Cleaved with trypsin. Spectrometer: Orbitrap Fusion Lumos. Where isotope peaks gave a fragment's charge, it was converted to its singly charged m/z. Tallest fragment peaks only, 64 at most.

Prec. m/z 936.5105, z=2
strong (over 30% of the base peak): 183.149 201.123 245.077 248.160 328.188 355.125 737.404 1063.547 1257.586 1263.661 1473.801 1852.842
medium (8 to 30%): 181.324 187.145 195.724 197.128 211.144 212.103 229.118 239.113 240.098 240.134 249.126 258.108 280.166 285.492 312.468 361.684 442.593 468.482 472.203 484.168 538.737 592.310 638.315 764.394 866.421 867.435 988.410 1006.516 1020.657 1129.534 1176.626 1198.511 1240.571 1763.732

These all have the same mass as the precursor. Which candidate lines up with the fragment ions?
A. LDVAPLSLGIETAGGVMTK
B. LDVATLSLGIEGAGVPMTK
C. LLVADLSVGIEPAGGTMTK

A; LDVAPLSLGIETAGGVMTK. Matched b and y ions by option: 11 for A, 5 for B and 1 for C.

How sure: almost certain
Assigned peaks:
| m/z | ion |
|---|---|
| 201.123 | a2 |
| 229.118 | b2 |
| 248.160 | y2 |
| 328.188 | b3 |
| 592.310 | y6 |
| 737.404 | y15++ |
| 764.394 | y8 |
| 1006.516 | y10 |
| 1063.547 | y11 |
| 1176.626 | y12 |
| 1263.661 | y13 |
| 1473.801 | y15 |